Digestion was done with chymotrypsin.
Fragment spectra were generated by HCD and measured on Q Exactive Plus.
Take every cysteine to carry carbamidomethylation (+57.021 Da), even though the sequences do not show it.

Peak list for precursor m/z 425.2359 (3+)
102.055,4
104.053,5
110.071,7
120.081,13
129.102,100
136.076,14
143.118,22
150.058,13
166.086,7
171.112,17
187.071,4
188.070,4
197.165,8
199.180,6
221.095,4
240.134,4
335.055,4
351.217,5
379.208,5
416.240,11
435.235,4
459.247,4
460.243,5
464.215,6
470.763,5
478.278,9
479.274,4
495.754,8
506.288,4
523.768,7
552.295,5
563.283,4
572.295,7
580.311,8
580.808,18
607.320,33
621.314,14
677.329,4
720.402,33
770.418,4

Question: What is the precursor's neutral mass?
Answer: With 1.00728 as the proton mass, (m/z − 1.00728) × 3 = 1272.686 Da.

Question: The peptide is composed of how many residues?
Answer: 12 residues.

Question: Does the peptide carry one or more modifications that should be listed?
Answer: No modifications to list.

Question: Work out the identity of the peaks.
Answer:
150.06,y1 +M
221.10,y2 +A
464.22,y4 +KD
563.28,y5 +V
677.33,y6 +N
495.75,y9++ +ANK
552.30,y10++ +L
580.81,y11++ +G
171.11,b2 +LG
572.30,y11-NH3++
143.12,a2
104.05,immonium M

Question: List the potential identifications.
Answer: LGLANKNVKDAM [almost certain]

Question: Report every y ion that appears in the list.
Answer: y1, y2, y4, y5, y6, y9, y10 and y11.